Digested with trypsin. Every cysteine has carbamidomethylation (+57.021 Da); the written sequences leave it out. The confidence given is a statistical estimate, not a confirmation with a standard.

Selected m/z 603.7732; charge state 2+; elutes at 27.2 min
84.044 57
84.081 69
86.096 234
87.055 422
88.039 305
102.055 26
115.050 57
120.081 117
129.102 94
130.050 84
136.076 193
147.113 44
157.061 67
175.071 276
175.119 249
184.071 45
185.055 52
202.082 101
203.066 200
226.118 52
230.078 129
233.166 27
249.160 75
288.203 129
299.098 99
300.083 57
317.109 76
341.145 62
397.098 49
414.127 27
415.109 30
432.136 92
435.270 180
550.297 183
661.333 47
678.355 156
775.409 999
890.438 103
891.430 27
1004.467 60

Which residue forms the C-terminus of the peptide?
Arginine, R.

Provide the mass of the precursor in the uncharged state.
With 1.00728 as the proton mass, (m/z − 1.00728) × 2 = 1205.532 Da.

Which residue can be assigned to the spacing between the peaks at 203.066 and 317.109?
The peaks are 114.043 apart, matching asparagine (N) with residue mass 114.043.

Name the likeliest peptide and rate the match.
1) DSNDPQDFLR - 0.99

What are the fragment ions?
immonium Q-NH3 = 84.04, immonium L/I = 86.10, immonium N = 87.06, a1 = 88.04, immonium F = 120.08, a2 = 175.07, y1 = 175.12, SN-H2O internal = 184.07, b2-H2O = 185.06, SN internal = 202.08, b2 = 203.07, PQ internal = 226.12, ND internal = 230.08, y2 = 288.20, b3-H2O = 299.10, b3-NH3 = 300.08, b3 = 317.11, DPQ internal = 341.15, b4-H2O = 414.13, b4-NH3 = 415.11, b4 = 432.14, y3 = 435.27, y4 = 550.30, y5-NH3 = 661.33, y5 = 678.36, y6 = 775.41, y7 = 890.44

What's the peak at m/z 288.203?
m/z 288.203 is labelled y2, which refers to the last 2 residues (LR), charge 1+.

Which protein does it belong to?
Cag pathogenicity island protein Z (NCTC13094_00156, A0A2A6UIL3, Helicobacter pylori), residues 41 to 50 (other genes whose proteins hold it: 18).

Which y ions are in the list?
y1, y2, y3, y4, y5, y6 and y7.